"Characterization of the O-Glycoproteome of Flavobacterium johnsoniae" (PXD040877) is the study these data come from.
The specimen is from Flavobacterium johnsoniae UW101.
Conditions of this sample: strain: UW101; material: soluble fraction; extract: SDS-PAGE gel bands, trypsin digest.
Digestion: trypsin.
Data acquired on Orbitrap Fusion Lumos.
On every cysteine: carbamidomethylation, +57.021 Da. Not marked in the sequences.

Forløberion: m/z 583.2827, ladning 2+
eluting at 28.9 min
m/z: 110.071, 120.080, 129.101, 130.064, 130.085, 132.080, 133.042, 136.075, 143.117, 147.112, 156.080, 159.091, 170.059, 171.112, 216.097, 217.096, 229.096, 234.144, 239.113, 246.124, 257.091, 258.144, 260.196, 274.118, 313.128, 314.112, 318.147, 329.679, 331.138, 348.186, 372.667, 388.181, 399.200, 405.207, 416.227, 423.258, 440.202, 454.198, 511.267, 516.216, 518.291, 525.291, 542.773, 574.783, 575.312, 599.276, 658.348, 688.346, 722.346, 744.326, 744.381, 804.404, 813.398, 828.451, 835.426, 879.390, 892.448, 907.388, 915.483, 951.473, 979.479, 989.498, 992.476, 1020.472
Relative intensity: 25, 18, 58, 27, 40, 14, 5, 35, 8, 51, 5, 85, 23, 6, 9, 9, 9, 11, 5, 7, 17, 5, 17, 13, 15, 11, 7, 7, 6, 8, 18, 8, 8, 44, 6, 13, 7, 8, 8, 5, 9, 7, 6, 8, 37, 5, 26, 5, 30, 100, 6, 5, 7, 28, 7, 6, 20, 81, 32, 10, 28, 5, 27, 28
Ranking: {"WSGIM[Oxidation]GIGNSK": 0.99}
Mods: oxidation on M5
Error: -7.6 ppm
Intensity explained: 48%
Backbone bonds with an ion: 10 of 10
Protein's organism: Flavobacterium johnsoniae
Order not shown by the fragments: none
Assigned peaks:
y1-H2O	129.101
y1-NH3	130.085
y1	147.112
imm. W	159.091
y2	234.144
a2	246.124
internal SGI	258.144
b2	274.118
b3-H2O	313.128
internal GIM[Oxidation]	318.147
b3	331.138
y3	348.186
y4-NH3	388.181
y4	405.207
y5	518.291
y6	575.312
y7-CH4SO	658.348
y7	722.346
y9-CH4SO	828.451
y8	835.426
y9	892.448
y10-CH4SO	915.483
y10	979.479